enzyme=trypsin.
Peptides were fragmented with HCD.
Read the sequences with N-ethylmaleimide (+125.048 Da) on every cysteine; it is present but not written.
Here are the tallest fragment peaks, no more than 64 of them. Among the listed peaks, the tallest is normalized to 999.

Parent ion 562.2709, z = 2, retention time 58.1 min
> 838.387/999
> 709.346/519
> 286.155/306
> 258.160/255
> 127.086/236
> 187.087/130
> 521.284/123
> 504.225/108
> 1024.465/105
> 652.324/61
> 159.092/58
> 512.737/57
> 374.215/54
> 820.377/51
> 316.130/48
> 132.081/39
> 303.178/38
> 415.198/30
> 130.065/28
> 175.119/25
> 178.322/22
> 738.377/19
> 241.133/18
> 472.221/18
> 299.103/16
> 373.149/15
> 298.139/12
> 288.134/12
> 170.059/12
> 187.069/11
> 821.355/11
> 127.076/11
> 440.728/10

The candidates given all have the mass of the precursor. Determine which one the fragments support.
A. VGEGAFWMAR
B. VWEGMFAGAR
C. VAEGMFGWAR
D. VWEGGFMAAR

Which one? B, VWEGMFAGAR.

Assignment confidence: near certain, 99%
Marked peaks: y1+ = 175.119, y3+ = 303.178, y4+ = 374.215, y5+ = 521.284, y6+ = 652.324, y7+ = 709.346, y8+ = 838.387, y9+ = 1024.465, y9++ = 512.737, b2+ = 286.155, b3+ = 415.198, b4+ = 472.221, y8-H2O+ = 820.377, y9-NH3++ = 504.225, a2+ = 258.160, int(WE-CO) = 288.134, int(WE) = 316.130, int(WEG) = 373.149, imm. W = 159.092